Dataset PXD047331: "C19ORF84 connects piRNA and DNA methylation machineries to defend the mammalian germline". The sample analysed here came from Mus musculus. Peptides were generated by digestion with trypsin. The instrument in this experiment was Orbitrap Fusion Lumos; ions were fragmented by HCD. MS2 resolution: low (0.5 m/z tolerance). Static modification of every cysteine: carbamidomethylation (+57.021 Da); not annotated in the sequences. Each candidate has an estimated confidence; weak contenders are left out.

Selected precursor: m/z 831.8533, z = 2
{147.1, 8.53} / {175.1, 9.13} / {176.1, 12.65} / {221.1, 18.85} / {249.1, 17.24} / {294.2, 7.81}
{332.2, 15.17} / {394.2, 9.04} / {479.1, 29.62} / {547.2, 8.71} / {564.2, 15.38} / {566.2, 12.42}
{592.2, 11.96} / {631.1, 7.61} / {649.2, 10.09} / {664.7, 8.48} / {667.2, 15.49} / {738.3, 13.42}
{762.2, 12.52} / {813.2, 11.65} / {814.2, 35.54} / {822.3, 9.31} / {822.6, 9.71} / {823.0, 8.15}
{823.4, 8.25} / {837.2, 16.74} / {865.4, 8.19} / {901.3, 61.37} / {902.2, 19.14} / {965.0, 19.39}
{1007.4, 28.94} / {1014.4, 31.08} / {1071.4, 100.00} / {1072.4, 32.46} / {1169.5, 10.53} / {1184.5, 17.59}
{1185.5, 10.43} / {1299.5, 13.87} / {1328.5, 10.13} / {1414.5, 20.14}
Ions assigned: y1 = 147.1; y3 = 394.2; y5 = 566.2; y6 = 667.2; y7 = 814.2; y8 = 901.3; y9 = 1014.4; y10 = 1071.4; y11 = 1184.5; y12 = 1299.5; y13 = 1414.5; b2 = 249.1; b4 = 479.1; b5 = 592.2; b6 = 649.2; b7 = 762.2; b6-H2O = 631.1; a2 = 221.1; a5 = 564.2; a13 = 1328.5; p-H2O 2+ = 822.6; y8 M+1 = 902.2; y10 M+1 = 1072.4; y11 M+1 = 1185.5
Rank 1: FTDDLGLSM(+15.99)TGDSCK
How sure: confident, 99%
Formula: C67H107N17O28S2
Monoisotopic mass: 1661.6913 Da
Precursor mass error: +0.5 ppm
Intensity explained: 73%
Backbone bonds with an ion: 11 of 14
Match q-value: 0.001
Peptide ends: one end was not made by the enzyme